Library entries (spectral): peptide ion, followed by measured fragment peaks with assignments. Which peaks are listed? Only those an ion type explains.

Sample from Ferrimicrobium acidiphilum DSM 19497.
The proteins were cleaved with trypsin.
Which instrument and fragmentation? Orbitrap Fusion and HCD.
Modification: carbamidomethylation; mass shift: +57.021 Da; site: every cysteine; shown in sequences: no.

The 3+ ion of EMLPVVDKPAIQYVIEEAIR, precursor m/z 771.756
169.134	9	internal PV-CO
197.128	6	internal PV
233.096	14	a2
261.092	27	b2
539.317	9	internal PVVDK
617.328	9	y5
647.366	19	y17 3+
647.703	27	y17 3+ isotope
730.413	28	y6
822.953	9	y14 2+
829.479	14	y7
872.486	29	y15 2+
922.015	11	y16 2+
970.550	100	y17 2+
992.549	17	y8
1027.096	6	y18 2+
1401.773	29	y12
Chance of being right: 99%

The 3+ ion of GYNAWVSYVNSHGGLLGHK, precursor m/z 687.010
158.092	5	internal NA-CO
159.092	7	W immonium
186.087	5	internal NA
193.097	31	a2
221.092	12	b2
251.103	2	internal SY
258.124	4	internal AW
258.160	5	internal WV-CO
284.172	2	y2
286.155	3	internal WV
307.140	2	a3
335.135	29	b3
341.194	6	y3
372.167	8	internal NAW
378.178	8	a4
406.173	23	b4
454.277	4	y4
510.273	6	y10 2+
559.808	8	y11 2+
564.258	8	a5
575.228	6	b5-NH3
592.253	9	b5
624.384	2	y6
641.340	15	y12 2+
674.295	4	b6-NH3
675.853	6	y13-H2O 2+
676.347	8	y13-NH3 2+
681.008	3	parent-H2O 3+
681.336	7	parent-NH3 3+
681.404	7	y7
684.856	77	y13 2+
691.322	5	b6
725.384	8	y14-H2O 2+
725.884	12	y14-H2O 2+ isotope
734.390	94	y14 2+
734.891	100	y14 2+ isotope
818.920	11	y15-NH3 2+
827.430	79	y15 2+
827.931	96	y15 2+ isotope
862.948	33	y16 2+
863.449	42	y16 2+ isotope
905.495	8	y9
911.457	6	y17-NH3 2+
919.970	25	y17 2+
920.470	35	y17 2+ isotope
1019.538	21	y10
1118.607	9	y11
1281.669	5	y12
1368.698	14	y13
Chance of being right: 99%